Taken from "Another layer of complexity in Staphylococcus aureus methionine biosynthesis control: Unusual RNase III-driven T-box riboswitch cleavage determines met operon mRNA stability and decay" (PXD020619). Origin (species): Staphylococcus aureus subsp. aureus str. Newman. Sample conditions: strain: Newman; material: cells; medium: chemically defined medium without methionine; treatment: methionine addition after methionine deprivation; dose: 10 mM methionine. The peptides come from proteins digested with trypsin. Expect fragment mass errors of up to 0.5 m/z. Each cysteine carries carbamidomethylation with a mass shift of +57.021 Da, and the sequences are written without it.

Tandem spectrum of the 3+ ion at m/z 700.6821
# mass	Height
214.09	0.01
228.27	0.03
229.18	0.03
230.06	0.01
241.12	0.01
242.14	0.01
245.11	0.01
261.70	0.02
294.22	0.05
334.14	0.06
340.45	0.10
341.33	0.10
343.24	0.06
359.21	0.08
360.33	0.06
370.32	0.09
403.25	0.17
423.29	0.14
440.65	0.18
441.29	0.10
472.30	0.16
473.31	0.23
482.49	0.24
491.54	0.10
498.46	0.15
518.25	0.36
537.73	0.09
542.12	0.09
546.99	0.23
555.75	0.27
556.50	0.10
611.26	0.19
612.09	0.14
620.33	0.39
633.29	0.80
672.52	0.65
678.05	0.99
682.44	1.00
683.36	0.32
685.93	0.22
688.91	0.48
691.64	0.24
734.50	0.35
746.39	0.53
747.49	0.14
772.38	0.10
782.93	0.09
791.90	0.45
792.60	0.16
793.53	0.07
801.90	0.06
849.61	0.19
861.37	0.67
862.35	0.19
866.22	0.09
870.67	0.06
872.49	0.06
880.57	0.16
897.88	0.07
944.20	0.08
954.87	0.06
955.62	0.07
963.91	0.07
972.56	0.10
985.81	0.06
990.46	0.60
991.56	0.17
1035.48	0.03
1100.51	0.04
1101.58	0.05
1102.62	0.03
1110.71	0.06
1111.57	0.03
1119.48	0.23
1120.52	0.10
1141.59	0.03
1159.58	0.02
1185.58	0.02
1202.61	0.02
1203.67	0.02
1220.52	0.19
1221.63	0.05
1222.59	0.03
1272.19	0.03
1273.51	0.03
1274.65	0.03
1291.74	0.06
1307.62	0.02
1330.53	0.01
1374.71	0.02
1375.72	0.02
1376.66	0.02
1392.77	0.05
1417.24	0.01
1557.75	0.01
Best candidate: VNRKPITATEEDLDDNNR
Posterior probability: 99%
Alternatives: none found
Formula: C85H142N28O34; Calculated mass: 2099.0243 Da; Precursor error: +0.1 ppm; Intensity explained: 58%; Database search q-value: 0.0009; Protein: Ribosomal RNA small subunit methyltransferase H (rsmH, A6QG79); Protein's organism: Staphylococcus aureus; Precursor neutral mass: 2099.024 Da; Residues the ladder does not order: V1-N2, P5-A8, N16-R18
Assignments:
m/z 214.09: b2
m/z 370.32: b3
m/z 403.25: y3
m/z 440.65: b8++
m/z 482.49: b9-H2O++
m/z 491.54: b9++
m/z 498.46: b4
m/z 518.25: y4
m/z 546.99: b10-H2O++
m/z 555.75: b10++
m/z 620.33: b11++
m/z 633.29: y5
m/z 678.05: b12++
m/z 734.50: b13++
m/z 746.39: y6
m/z 747.49: y6 13C
m/z 782.93: b14-H2O++
m/z 791.90: b14++
m/z 801.90: y14++
m/z 849.61: b15++
m/z 861.37: y7
m/z 862.35: y7 13C
m/z 866.22: y15++
m/z 880.57: b8
m/z 944.20: y16++
m/z 990.46: y8
m/z 991.56: y8 13C
m/z 1110.71: b10
m/z 1111.57: b10 13C
m/z 1119.48: y9
m/z 1120.52: y9 13C
m/z 1202.61: y10-H2O
m/z 1220.52: y10
m/z 1221.63: y10 13C
m/z 1273.51: y11-H2O
m/z 1274.65: y11-H2O 13C